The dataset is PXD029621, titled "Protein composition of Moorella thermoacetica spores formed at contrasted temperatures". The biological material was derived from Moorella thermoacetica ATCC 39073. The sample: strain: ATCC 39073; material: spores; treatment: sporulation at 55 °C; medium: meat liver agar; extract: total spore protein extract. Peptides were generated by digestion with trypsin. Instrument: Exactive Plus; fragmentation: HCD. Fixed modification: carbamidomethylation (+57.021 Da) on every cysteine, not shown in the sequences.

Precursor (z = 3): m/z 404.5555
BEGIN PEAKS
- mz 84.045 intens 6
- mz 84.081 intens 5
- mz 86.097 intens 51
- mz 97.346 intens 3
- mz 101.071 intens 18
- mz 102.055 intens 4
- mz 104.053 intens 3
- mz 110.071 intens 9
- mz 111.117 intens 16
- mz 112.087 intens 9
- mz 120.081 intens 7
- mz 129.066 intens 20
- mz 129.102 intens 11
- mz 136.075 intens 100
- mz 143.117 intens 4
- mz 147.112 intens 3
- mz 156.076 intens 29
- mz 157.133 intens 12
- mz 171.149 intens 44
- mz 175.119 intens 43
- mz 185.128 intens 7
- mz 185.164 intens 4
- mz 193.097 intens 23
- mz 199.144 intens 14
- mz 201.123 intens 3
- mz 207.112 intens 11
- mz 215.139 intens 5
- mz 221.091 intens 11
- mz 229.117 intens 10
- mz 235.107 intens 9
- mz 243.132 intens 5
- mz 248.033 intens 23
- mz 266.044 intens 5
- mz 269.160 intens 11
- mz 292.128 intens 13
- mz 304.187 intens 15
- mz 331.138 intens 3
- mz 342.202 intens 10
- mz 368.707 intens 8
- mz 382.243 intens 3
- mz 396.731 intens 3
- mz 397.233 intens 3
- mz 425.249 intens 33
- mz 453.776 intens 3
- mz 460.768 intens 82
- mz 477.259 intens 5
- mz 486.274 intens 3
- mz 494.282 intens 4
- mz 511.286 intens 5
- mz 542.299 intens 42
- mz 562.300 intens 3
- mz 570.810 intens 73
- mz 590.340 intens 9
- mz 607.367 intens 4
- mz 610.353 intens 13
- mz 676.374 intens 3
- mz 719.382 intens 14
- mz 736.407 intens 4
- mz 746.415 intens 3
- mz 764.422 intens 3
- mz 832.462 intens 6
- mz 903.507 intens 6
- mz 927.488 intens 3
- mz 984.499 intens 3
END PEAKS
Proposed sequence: AGYALELYRR, very high, 99%
Elemental formula: C55H86N16O15; Intensity explained: 71%; Bond coverage: 8 of 9; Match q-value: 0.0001; Measured neutral mass: 1210.645 Da; Stretches of unproven order: Y8-R9
Peaks accounted for:
  84.045 E-H2O immonium
  86.097 L/I immonium
  101.071 a2
  102.055 E immonium
  112.087 R-NH3 immonium
  129.066 b2
  136.075 Y immonium
  157.133 AL-CO internal
  175.119 y1
  185.128 AL internal
  193.097 GY-CO internal
  207.112 YA-CO internal
  215.139 LE-CO internal
  221.091 GY internal
  235.107 YA internal
  243.132 LE internal
  292.128 b3
  304.187 y4++
  368.707 y5++
  425.249 y6++
  460.768 y7++
  477.259 y3-NH3
  494.282 y3
  542.299 y8++
  562.300 y9-NH3++
  570.810 y9++
  590.340 y4-NH3
  607.367 y4
  719.382 y5-NH3
  736.407 y5
  832.462 y6-NH3
  903.507 y7-NH3